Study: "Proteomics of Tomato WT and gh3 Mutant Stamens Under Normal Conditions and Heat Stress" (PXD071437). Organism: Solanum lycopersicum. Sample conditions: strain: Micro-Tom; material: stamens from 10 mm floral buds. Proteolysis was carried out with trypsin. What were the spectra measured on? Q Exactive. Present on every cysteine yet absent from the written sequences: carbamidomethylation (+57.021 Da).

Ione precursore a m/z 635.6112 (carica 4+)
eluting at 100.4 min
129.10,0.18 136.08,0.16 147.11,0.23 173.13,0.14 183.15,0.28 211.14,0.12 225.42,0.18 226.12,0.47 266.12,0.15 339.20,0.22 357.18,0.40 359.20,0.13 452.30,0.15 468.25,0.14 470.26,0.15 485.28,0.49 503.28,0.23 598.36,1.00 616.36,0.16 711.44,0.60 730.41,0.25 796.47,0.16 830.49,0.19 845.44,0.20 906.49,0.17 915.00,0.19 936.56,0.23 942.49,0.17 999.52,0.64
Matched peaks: y1-18 129.10, y1 147.11, internal LP-28 183.15, internal LP 211.14, internal PQ 226.12, internal HQ 266.12, internal LPQ 339.20, internal LQD 357.18, b4-17 468.25, internal LQDI 470.26, b4 485.28, y4 503.28, b5 598.36, y5 616.36, b6 711.44, y6 730.41, y7 845.44, y16-17^2+ 906.49, y16^2+ 915.00, b8 936.56, y8 942.49, y9 999.52
Putative peptide: KLQDILPQIIHQLGPDNLENLK
Chance of being right: 99%
Formula: C114H191N31O34; Theoretical neutral mass: 2538.4170 Da; Precursor error: -0.5 ppm; Matched intensity: 86%; Backbone bonds with an ion: 11 of 21; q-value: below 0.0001; Residues whose order the peaks leave open: K1-D4, P7-Q8, I9-L13, E19-L21